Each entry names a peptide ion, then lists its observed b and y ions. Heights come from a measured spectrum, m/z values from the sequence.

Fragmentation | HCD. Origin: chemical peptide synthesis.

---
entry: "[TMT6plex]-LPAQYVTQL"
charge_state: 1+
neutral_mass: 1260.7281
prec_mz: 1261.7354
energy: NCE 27
data:
  343.254: 53  # b1
  361.208: 3  # y3
  440.307: 4  # b2
  511.344: 19  # b3
  623.340: 3  # y5
  639.403: 41  # b4
  802.466: 60  # b5
  901.534: 100  # b6
  919.488: 75  # y8
  1002.582: 44  # b7
  1130.641: 55  # b8

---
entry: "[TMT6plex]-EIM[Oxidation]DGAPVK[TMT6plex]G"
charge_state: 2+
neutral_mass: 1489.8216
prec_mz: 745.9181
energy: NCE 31
data:
  359.213: 52  # b1
  433.297: 27  # y2
  472.297: 34  # b2
  619.332: 8  # b3
  629.418: 85  # y4
  700.456: 12  # y5
  708.402: 34  # b9 2+
  734.359: 44  # b4
  757.477: 100  # y6
  791.381: 7  # b5
  862.418: 22  # b6
  872.504: 12  # y7
  1019.539: 10  # y8
  1058.539: 5  # b8
  1132.623: 9  # y9

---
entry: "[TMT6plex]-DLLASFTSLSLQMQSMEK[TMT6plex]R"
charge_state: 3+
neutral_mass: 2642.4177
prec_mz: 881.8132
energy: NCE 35
data:
  175.119: 44  # y1
  266.692: 62  # y2 2+
  345.197: 100  # b1
  396.734: 7  # y4 2+
  440.250: 8  # y5 2+
  458.281: 78  # b2
  504.279: 4  # y6 2+
  532.377: 23  # y2
  569.799: 12  # y7 2+
  571.365: 82  # b3
  633.828: 15  # y8 2+
  642.402: 64  # b4
  690.370: 16  # y9 2+
  729.434: 56  # b5
  733.886: 14  # y10 2+
  790.429: 13  # y11 2+
  792.460: 8  # y4
  833.945: 23  # y12 2+
  879.492: 27  # y5
  884.468: 22  # y13 2+
  958.003: 18  # y14 2+
  977.551: 23  # b7
  1001.519: 33  # y15 2+
  1007.551: 21  # y6
  1037.037: 37  # y16 2+
  1064.583: 22  # b8
  1093.579: 21  # y17 2+
  1138.591: 30  # y7
  1150.121: 20  # y18 2+
  1177.667: 8  # b9
  1235.160: 17  # b18 2+
  1264.699: 15  # b10
  1266.650: 25  # y8
  1379.734: 9  # y9
  1466.766: 20  # y10
  1505.841: 4  # b12
  1666.882: 5  # y12

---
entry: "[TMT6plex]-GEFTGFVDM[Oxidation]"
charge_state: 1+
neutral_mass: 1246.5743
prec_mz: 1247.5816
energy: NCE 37
data:
  166.053: 2  # y1
  281.080: 4  # y2
  287.192: 20  # b1
  380.149: 1  # y3
  416.234: 100  # b2
  563.303: 65  # b3
  664.350: 55  # b4
  721.372: 99  # b5
  868.440: 76  # b6
  967.509: 23  # b7
  1082.536: 35  # b8

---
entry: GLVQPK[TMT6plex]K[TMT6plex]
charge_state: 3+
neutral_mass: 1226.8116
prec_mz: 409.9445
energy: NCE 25
data:
  171.113: 6  # b2
  270.181: 5  # b3
  367.270: 3  # y2 2+
  376.276: 8  # y1
  398.240: 2  # b4
  415.797: 100  # y3 2+
  479.826: 25  # y4 2+
  529.360: 17  # y5 2+

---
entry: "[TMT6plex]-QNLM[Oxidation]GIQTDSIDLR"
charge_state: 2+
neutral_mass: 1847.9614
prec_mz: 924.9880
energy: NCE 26
data:
  175.119: 11  # y1
  288.203: 100  # y2
  358.229: 11  # b1
  472.272: 5  # b2
  585.356: 11  # b3
  603.346: 32  # y5
  902.497: 11  # b6
  1117.585: 5  # y10
  1246.630: 16  # b9
  1561.773: 26  # b12